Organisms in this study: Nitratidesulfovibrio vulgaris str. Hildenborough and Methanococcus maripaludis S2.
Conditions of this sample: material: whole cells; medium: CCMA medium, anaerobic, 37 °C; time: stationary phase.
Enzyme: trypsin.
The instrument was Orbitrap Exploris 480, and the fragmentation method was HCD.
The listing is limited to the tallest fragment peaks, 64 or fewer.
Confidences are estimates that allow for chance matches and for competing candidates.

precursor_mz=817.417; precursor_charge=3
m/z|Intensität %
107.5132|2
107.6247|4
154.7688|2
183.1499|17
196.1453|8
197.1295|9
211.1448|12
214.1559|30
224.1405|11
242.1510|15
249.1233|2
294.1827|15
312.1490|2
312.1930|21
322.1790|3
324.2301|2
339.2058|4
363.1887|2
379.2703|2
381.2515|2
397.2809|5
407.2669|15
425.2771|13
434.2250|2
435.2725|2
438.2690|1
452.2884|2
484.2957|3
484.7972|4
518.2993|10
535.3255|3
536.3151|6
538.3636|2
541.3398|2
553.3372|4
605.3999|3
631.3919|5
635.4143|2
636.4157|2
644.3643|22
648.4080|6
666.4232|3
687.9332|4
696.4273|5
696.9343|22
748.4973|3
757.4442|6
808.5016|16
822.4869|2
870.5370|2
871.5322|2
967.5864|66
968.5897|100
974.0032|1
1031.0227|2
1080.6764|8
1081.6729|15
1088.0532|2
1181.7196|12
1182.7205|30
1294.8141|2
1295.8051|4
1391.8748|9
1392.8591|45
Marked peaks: {"249.1233": "a2", "974.0032": "y17++", "1031.0227": "y18++"}
Proposed sequence: EFINSQLLETLDRDTDAWGVK
Estimated probability: 0.60
Next best: another sequence or form [0.40]
Likely interfering peptide: QLPITLPILPIASEK/2 at m/z 817.01, with b2 242.1510, y3 363.1887, y4 434.2250, b4 452.2884, b5 553.3372, y6 644.3643, b6 666.4232, y7 757.4442, y9 967.5864, y11 1181.7196